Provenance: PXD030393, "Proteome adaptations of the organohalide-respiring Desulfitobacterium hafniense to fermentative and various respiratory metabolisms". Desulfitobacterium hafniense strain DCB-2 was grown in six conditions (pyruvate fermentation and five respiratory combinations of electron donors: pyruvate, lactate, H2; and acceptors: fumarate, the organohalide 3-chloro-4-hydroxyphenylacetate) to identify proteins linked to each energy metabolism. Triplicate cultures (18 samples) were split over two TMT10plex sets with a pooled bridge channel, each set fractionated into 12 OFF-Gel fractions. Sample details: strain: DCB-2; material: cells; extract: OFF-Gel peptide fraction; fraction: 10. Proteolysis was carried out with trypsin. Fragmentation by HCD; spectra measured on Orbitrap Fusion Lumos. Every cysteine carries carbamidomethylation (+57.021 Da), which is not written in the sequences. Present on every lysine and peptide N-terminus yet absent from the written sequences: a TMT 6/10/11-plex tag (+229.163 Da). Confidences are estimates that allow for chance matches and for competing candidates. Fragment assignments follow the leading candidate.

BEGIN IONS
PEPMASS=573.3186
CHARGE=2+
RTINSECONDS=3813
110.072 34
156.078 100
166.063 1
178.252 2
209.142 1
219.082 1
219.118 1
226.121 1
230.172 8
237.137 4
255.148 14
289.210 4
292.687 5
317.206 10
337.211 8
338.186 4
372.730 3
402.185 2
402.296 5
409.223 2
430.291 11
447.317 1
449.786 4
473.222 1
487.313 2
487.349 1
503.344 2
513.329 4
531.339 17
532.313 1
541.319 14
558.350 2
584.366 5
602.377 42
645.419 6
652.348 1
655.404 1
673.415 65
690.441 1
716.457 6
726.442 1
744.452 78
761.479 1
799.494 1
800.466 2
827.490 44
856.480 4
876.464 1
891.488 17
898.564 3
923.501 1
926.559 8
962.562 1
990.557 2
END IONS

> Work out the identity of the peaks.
[(156.078, "y(1)+"), (255.148, "y(2)+"), (402.185, "y(3)+"), (473.222, "y(4)+"), (317.206, "b(1)+"), (430.291, "b(2)+"), (531.339, "b(3)+"), (602.377, "b(4)+"), (673.415, "b(5)+"), (744.452, "b(6)+"), (891.488, "b(7)+"), (990.557, "b(8)+"), (237.137, "y(2)-H2O+"), (338.186, "y(3)-CH4SO+"), (409.223, "y(4)-CH4SO+"), (652.348, "y(7)-CH4SO+"), (513.329, "b(3)-H2O+"), (584.366, "b(4)-H2O+"), (655.404, "b(5)-H2O+"), (726.442, "b(6)-H2O+"), (827.490, "b(7)-CH4SO+"), (926.559, "b(8)-CH4SO+"), (289.210, "a(1)+"), (402.296, "a(2)+"), (503.344, "a(3)+"), (645.419, "a(5)+"), (716.457, "a(6)+"), (962.562, "a(8)+"), (541.319, "parent-CH4SO++"), (219.082, "internal AM(ox)"), (110.072, "imm(H)"), (230.172, "whole tag")]

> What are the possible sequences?
SITAAAM(ox)VH
Posterior probability: 0.99

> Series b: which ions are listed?
b1, b2, b3, b4, b5, b6, b7 and b8.